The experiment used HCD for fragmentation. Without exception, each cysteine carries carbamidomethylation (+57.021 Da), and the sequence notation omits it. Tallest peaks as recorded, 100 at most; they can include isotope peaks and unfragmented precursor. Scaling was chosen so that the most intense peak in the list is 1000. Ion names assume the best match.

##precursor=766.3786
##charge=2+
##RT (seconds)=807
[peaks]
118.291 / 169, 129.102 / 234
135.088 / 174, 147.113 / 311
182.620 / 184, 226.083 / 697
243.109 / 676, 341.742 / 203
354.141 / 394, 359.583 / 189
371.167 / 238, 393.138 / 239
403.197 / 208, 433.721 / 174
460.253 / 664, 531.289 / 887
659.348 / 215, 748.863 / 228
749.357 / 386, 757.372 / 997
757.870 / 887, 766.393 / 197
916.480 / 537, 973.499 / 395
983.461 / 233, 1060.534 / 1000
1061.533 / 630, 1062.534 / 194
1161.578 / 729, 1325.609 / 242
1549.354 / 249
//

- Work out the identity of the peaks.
  y11 = 1060.534, precursor-H2O 2+ = 757.372, precursor-H2O 2+ 13C = 757.870, y5 = 531.289, y12 = 1161.578, b2-NH3 = 226.083, b2 = 243.109, y4 = 460.253, y11 13C = 1061.533, y9 = 916.480, y10 = 973.499, b3-NH3 = 354.141, y1 = 147.113, b3 = 371.167, y1-H2O = 129.102, b10-H2O = 983.461, y6 = 659.348, y11 13C2 = 1062.534

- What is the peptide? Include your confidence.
  QNQTSGGSLQAGQQK - 99%